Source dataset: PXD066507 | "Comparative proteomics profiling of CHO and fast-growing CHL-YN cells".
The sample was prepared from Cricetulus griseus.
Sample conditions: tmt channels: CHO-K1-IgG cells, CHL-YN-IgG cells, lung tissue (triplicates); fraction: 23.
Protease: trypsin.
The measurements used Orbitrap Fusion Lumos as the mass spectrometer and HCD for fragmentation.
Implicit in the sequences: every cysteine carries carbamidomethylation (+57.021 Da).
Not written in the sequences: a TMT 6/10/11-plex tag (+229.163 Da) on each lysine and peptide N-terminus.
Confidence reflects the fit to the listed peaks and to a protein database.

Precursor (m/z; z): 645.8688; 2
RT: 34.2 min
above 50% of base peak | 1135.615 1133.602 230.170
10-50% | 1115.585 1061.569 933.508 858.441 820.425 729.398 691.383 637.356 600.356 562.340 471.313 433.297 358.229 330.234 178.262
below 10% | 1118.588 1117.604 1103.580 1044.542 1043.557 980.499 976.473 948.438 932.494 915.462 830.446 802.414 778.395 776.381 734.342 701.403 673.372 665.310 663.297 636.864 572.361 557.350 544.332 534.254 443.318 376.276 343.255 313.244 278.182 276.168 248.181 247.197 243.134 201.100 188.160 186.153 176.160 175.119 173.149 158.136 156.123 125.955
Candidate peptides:
#1 QLEEEGK (high)
Chemical formula: C50[13C]8H97N11[15N]2O19; Precursor mass error: -0.2 ppm; Bond coverage: 6 of 6; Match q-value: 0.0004; Residues the ladder does not order: none
What each peak is:
- whole tag, 230.170
- b1, 358.229
- y6, 933.508
- y2, 433.297
- b3, 600.356
- y5, 820.425
- a1, 330.234
- b4, 729.398
- y4, 691.383
- b5, 858.441
- y3, 562.340
- b2, 471.313
- precursor-NH3++, 637.356
- y1, 376.276
- a4, 701.403
- a3, 572.361
- a2, 443.318
- a5, 830.446
- b6, 915.462
- y5-H2O, 802.414
- precursor-H2O++, 636.864
- y4-H2O, 673.372
- y3-H2O, 544.332
- internal-LE, 243.134